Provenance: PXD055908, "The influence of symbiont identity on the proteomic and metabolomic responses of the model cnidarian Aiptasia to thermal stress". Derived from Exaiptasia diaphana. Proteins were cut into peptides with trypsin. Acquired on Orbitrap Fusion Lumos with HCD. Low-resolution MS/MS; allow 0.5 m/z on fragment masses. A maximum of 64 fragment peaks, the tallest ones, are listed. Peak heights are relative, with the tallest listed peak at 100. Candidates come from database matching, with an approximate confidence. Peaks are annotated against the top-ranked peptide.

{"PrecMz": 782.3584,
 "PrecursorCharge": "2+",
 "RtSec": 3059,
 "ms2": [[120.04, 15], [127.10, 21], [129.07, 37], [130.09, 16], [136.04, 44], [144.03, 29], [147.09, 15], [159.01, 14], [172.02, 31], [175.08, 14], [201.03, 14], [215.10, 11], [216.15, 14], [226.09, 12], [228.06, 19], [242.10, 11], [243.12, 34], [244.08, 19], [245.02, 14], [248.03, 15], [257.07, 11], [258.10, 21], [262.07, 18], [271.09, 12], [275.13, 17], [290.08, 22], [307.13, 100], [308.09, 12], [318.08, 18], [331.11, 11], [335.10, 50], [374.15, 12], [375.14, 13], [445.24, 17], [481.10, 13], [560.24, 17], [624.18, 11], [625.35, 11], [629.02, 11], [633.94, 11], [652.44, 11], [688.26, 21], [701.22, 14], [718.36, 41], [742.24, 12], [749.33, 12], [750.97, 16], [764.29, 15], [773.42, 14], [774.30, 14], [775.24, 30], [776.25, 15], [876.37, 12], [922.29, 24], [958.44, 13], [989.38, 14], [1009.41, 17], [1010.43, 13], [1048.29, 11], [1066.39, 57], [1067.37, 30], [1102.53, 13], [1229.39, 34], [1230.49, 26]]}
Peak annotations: a2 (307.13) | y11 (1066.39) | b2 (335.10) | imm Y (136.04) | y1-H2O (129.07) | y12 (1229.39) | b1 (172.02) | y11 13C (1067.37) | y8 (775.24) | a1 (144.03) | y12 13C (1230.49) | y9 (922.29) | y7 (688.26) | y2-NH3 (258.10) | b2-NH3 (318.08) | y10 (1009.41) | y5 (560.24) | y4 (445.24) | y2 (275.13) | imm F (120.04) | y8 13C (776.25) | y1 (147.09) | parent-H2O++ (773.42) | b3-NH3 (481.10) | y10 13C (1010.43) | y3 (374.15) | b7 (876.37) | b5-H2O (624.18) | y2-H2O (257.07)
Match: [Carbamidomethyl]-NYYGSFSGADAVQK (prob. 75%)
Measured neutral mass: 1562.702 Da